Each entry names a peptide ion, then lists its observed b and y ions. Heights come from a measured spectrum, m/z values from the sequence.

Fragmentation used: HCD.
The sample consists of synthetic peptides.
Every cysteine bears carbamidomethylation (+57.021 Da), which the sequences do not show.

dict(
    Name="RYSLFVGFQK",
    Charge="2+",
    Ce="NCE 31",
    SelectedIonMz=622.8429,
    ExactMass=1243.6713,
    masses=[147.113,275.171,320.172,334.182,383.716,407.204,412.227,422.240,479.261,485.761,520.288,549.790,578.330,667.356,725.398,766.425,823.446,838.482,925.514,970.515,1088.578,1098.573],
    heights=[355,217,20,21,58,27,102,108,315,22,134,5,117,461,60,489,999,15,65,819,39,415],
    ann=["y1","y2","b2","b5^2","b6^2","b3","b7^2","y3","y4","b8^2","b4","b9^2","y5","b5","y6","b6","b7","y7","y8","b8","y9","b9"]
)

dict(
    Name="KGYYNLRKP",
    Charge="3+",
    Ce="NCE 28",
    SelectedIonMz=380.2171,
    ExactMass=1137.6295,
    masses=[116.071,186.124,244.166,257.179,314.200,349.187,395.732,400.267,448.243,477.264,505.775,512.250,513.351,627.394,790.457,895.478],
    heights=[544,14,62,58,30,126,313,228,52,158,999,57,262,343,331,258],
    ann=["y1","b2","y2","y4^2","y5^2","b3","y6^2","y3","b7^2","y7^2","y8^2","b4","y4","y5","y6","b7"]
)

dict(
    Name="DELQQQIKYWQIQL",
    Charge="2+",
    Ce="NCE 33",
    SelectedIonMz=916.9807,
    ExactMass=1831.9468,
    masses=[132.102,245.077,260.160,358.161,373.245,486.219,614.278,674.375,742.337,855.421],
    heights=[117,999,241,301,43,189,176,40,155,89],
    ann=["y1","b2","y2","b3","y3","b4","b5","y10^2","b6","b7"]
)

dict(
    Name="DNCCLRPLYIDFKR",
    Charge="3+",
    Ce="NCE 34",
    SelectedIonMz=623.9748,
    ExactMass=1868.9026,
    masses=[175.119,225.645,230.077,283.158,303.214,339.700,390.108,410.165,421.232,450.282,458.692,515.234,526.300,550.138,565.309,596.766,604.351,660.893,678.393,740.908,819.324,820.924,841.457,877.945,954.541,1029.460,1051.594,1192.524],
    heights=[808,127,437,54,100,140,256,111,93,839,57,34,107,20,846,39,644,589,531,951,109,999,320,31,46,60,291,69],
    ann=["y1","y3^2","b2","y4^2","y2","y5^2","b3","b6^2","y6^2","y3","b7^2","b8^2","y8^2","b4","y4","b9^2","y9^2","y10^2","y5","y11^2","b6","y12^2","y6","y13^2","y7","b8","y8","b9"]
)

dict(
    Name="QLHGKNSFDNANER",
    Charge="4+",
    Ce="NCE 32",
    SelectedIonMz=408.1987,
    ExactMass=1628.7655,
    masses=[175.119,242.150,245.124,304.162,379.209,418.204,436.230,456.738,489.242,514.251,571.273,603.284,718.311],
    heights=[488,26,26,443,79,999,50,16,263,65,17,74,34],
    ann=["y1","b2","y4^2","y2","b3","y3","b4","b8^2","y4","b9^2","b10^2","y5","y6"]
)

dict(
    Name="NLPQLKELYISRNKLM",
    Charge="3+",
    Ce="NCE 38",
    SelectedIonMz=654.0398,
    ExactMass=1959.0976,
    masses=[150.058,228.134,263.142,325.187,374.710,566.330,661.381,697.895,748.413,754.437,818.466,823.467,849.489,861.497,866.993,1024.561,1137.645,1266.688,1394.782,1507.866],
    heights=[623,682,323,204,68,85,131,445,999,353,162,120,168,864,932,919,704,952,520,369],
    ann=["y1","b2","y2","b3","y6^2","b5","y5","y11^2","y6","y12^2","y13^2","b7","b14^2","y7","y14^2","y8","y9","y10","y11","y12"]
)

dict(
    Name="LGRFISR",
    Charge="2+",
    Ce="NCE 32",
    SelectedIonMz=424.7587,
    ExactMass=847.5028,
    masses=[171.113,175.119,262.151,327.214,339.706,368.217,375.235,474.282,522.303,587.366,674.398],
    heights=[178,999,241,352,153,200,300,261,999,421,385],
    ann=["b2","y1","y2","b3","y5^2","y6^2","y3","b4","y4","b5","b6"]
)

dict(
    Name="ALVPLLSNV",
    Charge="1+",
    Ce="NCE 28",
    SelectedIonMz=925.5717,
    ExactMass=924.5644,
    masses=[185.128,232.129,284.197,319.161,381.250,432.245,494.334,545.329,607.418,642.382,694.450,741.451,808.493],
    heights=[44,23,50,21,49,62,83,14,133,999,47,62,23],
    ann=["b2","y2","b3","y3","b4","y4","b5","y5","b6","y6","b7","y7","b8"]
)

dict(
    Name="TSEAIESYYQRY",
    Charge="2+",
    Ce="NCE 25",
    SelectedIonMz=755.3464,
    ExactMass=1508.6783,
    masses=[182.081,189.087,318.130,338.182,389.167,466.241,502.251,561.267,629.304,631.293,661.307,664.810,718.325,792.367,879.400,881.389,1008.442,1044.452,1121.526,1172.511,1192.563,1321.606,1408.638],
    heights=[6,110,134,90,417,144,171,9,239,53,24,29,17,180,546,17,999,10,389,10,246,102,9],
    ann=["y1","b2","b3","y2","b4","y3","b5","y8^2","y4","b6","y10^2","b11^2","b7","y5","y6","b8","y7","b9","y8","b10","y9","y10","y11"]
)